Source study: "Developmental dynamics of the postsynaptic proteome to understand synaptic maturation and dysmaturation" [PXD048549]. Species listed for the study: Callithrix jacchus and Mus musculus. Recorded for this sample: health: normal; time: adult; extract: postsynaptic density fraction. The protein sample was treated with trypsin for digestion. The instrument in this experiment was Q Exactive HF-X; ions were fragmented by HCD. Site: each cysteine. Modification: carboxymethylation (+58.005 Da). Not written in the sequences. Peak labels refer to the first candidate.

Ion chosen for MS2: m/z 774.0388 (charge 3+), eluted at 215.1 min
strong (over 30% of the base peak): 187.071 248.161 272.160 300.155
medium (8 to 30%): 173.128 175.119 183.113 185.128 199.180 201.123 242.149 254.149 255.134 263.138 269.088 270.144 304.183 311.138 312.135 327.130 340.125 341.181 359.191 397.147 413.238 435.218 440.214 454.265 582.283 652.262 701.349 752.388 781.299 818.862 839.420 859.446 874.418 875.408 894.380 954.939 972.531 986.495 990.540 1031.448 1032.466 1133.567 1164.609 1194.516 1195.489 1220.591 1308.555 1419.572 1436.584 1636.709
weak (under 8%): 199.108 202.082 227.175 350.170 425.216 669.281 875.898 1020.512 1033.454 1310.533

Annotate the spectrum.
173.128 = int(LS-CO) | 183.113 = int(LS-H2O) | 185.128 = int(AL) | 187.071 = b2 | 199.180 = int(LL-CO) | 201.123 = int(LS) | 227.175 = int(LL) | 242.149 = int(IQ) | 248.161 = y2 | 272.160 = a3 | 300.155 = b3 | 359.191 = y3-H2O | 413.238 = b4 | 652.262 = y5 | 781.299 = y6 | 818.862 = y13 2+ | 875.408 = y14 2+ | 894.380 = y7 | 1031.448 = y8 | 1194.516 = y9 | 1308.555 = y10 | 1419.572 = y11-NH3 | 1436.584 = y11 | 1636.709 = y13

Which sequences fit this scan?
* DALLSALSIQNYHLECNETK: very likely, 90%

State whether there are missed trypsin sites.
Count: 0.

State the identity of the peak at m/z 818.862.
The ion observed at m/z 818.862 is y13 2+. It represents the last 13 residues (SIQNYHLECNETK), charge 2+.

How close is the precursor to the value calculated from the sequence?
The computed m/z is 774.0424; the error is therefore -4.6 ppm.

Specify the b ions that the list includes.
b2, b3 and b4.